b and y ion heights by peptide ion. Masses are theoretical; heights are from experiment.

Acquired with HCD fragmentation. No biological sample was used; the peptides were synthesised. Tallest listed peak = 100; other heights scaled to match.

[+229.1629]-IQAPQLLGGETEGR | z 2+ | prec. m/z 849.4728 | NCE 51
[175.119, 32] "y1" / [232.140, 44] "y2" / [343.254, 100] "b1" /
[361.183, 6] "y3" / [462.231, 9] "y4" / [471.313, 92] "b2" /
[542.350, 47] "b3" / [639.403, 3] "b4" / [648.295, 3] "y6" /
[705.316, 5] "y7" / [767.461, 15] "b5" / [818.400, 4] "y8" /
[880.545, 2] "b6" / [931.484, 1] "y9"

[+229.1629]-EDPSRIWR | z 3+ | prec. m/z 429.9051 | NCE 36
[175.119, 19] "y1" / [315.695, 2] "y4^2" / [359.213, 18] "b1" /
[361.198, 8] "y2" / [407.738, 100] "y6^2" / [465.251, 1] "y7^2" /
[474.240, 81] "b2" / [571.292, 1] "b3"

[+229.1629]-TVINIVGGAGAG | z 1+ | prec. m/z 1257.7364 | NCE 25
[331.218, 6] "b1" / [389.178, 2] "y6" / [430.286, 18] "b2" /
[488.246, 3] "y7" / [543.370, 31] "b3" / [657.413, 37] "b4" /
[715.373, 3] "y9" / [770.497, 75] "b5" / [828.457, 2] "y10" /
[869.566, 100] "b6" / [926.587, 28] "b7" / [983.609, 23] "b8" /
[1054.646, 52] "b9" / [1111.667, 17] "b10" / [1182.704, 32] "b11"